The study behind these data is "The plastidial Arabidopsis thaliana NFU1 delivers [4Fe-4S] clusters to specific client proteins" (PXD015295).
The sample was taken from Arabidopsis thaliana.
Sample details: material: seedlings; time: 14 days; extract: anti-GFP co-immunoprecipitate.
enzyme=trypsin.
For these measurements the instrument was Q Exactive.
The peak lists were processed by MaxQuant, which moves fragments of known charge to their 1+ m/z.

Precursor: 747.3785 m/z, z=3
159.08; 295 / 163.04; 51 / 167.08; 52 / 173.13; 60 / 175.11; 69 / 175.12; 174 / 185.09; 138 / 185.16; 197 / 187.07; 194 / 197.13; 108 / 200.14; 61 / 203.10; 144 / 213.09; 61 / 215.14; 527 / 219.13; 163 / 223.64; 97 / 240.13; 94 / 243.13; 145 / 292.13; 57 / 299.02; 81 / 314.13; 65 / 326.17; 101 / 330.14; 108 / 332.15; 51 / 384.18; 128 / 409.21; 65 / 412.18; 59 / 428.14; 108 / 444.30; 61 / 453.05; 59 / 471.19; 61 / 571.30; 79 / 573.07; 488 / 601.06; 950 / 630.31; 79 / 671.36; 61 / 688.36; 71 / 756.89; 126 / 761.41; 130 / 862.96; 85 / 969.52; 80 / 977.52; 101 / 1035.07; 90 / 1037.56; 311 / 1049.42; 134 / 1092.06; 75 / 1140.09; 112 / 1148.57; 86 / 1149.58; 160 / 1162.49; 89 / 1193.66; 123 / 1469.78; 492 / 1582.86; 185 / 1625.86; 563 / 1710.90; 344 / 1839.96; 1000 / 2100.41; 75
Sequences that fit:
- DASGNAVLGDFGVYIQQETKK - 0.90
Calculated monoisotopic mass: 2239.1121 Da
Cleavages seen: 7 of 20
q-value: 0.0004
Order taken from the database: D1-A2, S3-A6, G9-F11, G12-V13, Y14-I15, Q16-K21
Peaks accounted for: 761.41: y6, 1037.56: y8 +YI, 1193.66: y10 +GV, 756.89: y13^2+ +GDF, 1625.86: y14 +L, 862.96: y15^2+ +V, 187.07: b2 +DA, 428.14: b5-17, 159.08: a2